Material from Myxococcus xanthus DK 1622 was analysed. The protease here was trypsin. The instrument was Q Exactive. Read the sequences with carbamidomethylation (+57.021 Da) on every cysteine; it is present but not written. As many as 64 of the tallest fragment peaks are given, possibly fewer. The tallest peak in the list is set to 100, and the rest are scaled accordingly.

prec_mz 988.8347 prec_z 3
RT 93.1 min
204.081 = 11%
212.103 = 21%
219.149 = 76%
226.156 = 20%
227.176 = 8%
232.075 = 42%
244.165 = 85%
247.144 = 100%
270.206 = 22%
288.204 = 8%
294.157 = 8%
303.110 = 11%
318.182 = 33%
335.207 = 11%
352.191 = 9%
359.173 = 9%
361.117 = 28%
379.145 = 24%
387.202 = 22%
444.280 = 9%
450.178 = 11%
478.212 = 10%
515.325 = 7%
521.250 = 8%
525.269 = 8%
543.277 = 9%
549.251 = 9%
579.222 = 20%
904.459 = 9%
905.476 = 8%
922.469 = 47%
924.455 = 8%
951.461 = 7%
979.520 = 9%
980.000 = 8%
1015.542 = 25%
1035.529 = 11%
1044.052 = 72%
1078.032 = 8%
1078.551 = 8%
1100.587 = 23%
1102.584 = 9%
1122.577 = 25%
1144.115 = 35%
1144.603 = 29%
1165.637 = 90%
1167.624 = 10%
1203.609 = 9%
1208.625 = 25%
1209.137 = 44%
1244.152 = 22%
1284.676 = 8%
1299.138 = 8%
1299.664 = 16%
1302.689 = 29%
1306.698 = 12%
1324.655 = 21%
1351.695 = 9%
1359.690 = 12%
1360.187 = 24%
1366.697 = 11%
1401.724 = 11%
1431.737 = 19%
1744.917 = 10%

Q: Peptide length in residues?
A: The peptide is 28 residues long.

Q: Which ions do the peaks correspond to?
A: b2 247.144, y11 1165.637, y2 244.165, a2 219.149, y20++ 1044.052, y23++ 13C 1209.137, int. AC 232.075, y22++ 1144.115, b3 318.182, y12 1302.689, int. CAE 361.117, y23++ 1208.625, y19++ 1015.542, y26++ 13C 1360.187, int. FAC 379.145, y21++ 1100.587, y24++ 1244.152, y2-H2O 226.156, y13 1431.737, y26++ 1359.690, int. AC-CO 204.081, int. ACA 303.110, y20-NH3++ 1035.529, int. FACA 450.178, b4 478.212, y16 1744.917, y4 444.280, b5 549.251, a5 521.250, int. LI 227.176, y12-H2O 1284.676, y5 515.325

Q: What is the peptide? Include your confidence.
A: VFACAESLGGVESLIEHPAIMTHASIPK
Assignment confidence: 99%
Could also be: none found

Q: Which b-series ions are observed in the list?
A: b2, b3, b4 and b5.

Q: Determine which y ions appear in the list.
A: y2, y4, y5, y11, y12, y13, y16, y19, y20, y21, y22, y23, y24 and y26.

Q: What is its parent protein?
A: Cys/Met metabolism PLP-dependent enzyme (MXAN_2035, Q1DAQ9), residues 317 to 344.